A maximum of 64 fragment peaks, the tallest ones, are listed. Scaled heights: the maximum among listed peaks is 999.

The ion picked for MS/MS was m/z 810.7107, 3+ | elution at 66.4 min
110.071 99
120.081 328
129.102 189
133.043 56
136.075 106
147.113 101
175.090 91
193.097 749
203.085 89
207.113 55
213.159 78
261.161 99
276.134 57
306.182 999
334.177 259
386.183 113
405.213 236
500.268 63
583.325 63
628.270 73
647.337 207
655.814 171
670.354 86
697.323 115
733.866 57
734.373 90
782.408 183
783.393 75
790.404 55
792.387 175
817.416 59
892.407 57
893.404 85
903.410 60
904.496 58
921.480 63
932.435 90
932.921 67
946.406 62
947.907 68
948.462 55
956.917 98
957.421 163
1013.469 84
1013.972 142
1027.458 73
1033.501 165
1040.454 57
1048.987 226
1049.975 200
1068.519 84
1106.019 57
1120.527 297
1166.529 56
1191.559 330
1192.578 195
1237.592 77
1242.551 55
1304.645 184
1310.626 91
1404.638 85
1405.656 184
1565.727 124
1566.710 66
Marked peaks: 147.113 (y1 +K), 583.325 (y5), 670.354 (y6 +S), 817.416 (y7 +F), 1033.501 (y9 +SE), 1120.527 (y10 +S), 1191.559 (y11 +A), 1304.645 (y12 +L), 1565.727 (y14 +C[Carbamidomethyl]T), 892.407 (y16^2+ +SM), 956.917 (y17^2+ +E), 1013.469 (y18^2+ +L), 1048.987 (y19^2+ +A), 334.177 (b2 +[Carbamidomethyl]-YL), 405.213 (b3 +A), 647.337 (b5 +LE), 734.373 (b6 +S), 1310.626 (b11), 129.102 (y1-18), 947.907 (y17-18^2+), 193.097 (a1), 306.182 (a2), 110.071 (immonium H), 120.081 (immonium F), 133.043 (immonium C(cam)), 136.075 (immonium Y), 957.421 (y17^2+ M+1), 1013.972 (y18^2+ M+1)
Putative peptide: [Carbamidomethyl]-YLALESMC[Carbamidomethyl]TLASSEFSHEAVK
Confidence: unlikely
Precursor neutral mass: 2429.110 Da

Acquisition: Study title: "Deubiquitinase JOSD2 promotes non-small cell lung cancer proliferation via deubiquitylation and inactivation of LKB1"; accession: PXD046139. Source organism: Homo sapiens. The study asks how the deubiquitinase JOSD2 promotes non-small cell lung cancer growth, and it identifies LKB1 as a substrate whose kinase activity JOSD2 suppresses. Sample conditions: material: cell lysate affinity pull-down. The protease used was trypsin. Fragmentation by HCD; spectra measured on Q Exactive Plus.